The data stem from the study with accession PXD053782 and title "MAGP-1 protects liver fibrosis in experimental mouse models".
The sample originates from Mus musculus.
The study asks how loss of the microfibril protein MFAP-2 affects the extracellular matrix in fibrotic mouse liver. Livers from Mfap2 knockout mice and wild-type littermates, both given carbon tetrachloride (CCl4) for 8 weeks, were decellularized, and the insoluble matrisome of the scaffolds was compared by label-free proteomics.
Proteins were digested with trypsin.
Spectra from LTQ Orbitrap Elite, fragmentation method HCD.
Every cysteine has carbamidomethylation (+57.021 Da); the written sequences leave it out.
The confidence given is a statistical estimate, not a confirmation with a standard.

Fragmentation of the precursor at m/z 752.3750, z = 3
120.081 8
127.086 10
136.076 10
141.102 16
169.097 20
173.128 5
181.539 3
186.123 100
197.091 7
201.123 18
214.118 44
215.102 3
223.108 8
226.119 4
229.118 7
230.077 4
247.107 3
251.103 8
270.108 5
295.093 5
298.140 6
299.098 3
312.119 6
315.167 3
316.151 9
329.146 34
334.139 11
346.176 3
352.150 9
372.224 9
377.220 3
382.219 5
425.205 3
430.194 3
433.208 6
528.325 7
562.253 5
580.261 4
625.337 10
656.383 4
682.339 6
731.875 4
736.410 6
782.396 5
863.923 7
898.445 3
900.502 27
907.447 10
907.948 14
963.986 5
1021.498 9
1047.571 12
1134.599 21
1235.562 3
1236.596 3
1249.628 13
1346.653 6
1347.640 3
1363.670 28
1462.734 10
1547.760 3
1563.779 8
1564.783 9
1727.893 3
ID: NVN[+0.9840]ISYTVNDSFFPQRPQK
P(correct): 99%
Could also be: none in contention
PTMs: deamidation on N3
Precursor mass error: +0.6 ppm
Intensity explained: 83%
Bond coverage: 15 of 18
Species: Mus musculus
Assignments:
120.081	immonium F
136.076	immonium Y
173.128	int IS-CO
186.123	a2
197.091	b2-NH3
201.123	int IS
214.118	b2
215.102	int VN[+0.9840]
223.108	int SY-CO
226.119	int PQ
229.118	int N[+0.9840]I
230.077	int ND
251.103	int SY
298.140	int N[+0.9840]IS-H2O
312.119	b3-NH3
315.167	int TVN
316.151	int N[+0.9840]IS
329.146	b3
334.139	int SYT-H2O
352.150	int SYT
372.224	y3
377.220	y6++
382.219	int PQR
425.205	b4-NH3
430.194	int TVND
528.325	y4
656.383	y5
682.339	y11++
731.875	y12++
736.410	y6-NH3
782.396	y13++
863.923	y14++
898.445	y15-H2O++
900.502	y7
907.447	y15++
907.948	y15++ M+1
963.986	y16++
1021.498	y17++
1047.571	y8
1134.599	y9
1249.628	y10
1346.653	y11-NH3
1363.670	y11
1462.734	y12
1563.779	y13
1564.783	y13 M+1